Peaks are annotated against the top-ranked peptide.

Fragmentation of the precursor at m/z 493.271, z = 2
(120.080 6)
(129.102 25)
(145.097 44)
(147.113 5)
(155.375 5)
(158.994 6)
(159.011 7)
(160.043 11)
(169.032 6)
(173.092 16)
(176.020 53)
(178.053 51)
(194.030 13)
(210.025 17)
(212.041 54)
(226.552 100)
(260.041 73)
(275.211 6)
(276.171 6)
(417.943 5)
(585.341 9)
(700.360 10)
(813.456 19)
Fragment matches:
147.113: y1
275.211: y2
585.341: y4
700.360: y5
813.456: y6
173.092: b2
129.102: y1-H2O
145.097: a2
120.080: Imm-F
Sequences that fit:
* TALDYFKK (prob. 0.99)
Chemical formula: C47H72N10O13
Matched intensity: 25%
Residues the ladder does not order: T1-A2, Y5-F6

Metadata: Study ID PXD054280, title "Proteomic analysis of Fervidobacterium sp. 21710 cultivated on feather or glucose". The study asks which enzymes the thermophilic anaerobic bacterium Fervidobacterium sp. 21710 uses to degrade chicken feather keratin. Cells were grown with feather or glucose as sole carbon source, and both the cellular proteome and the exoproteome were analysed by label-free shotgun proteomics and compared between feather and glucose cultures. The proteins had been digested by trypsin. Acquisition was done on Orbitrap Exploris 480.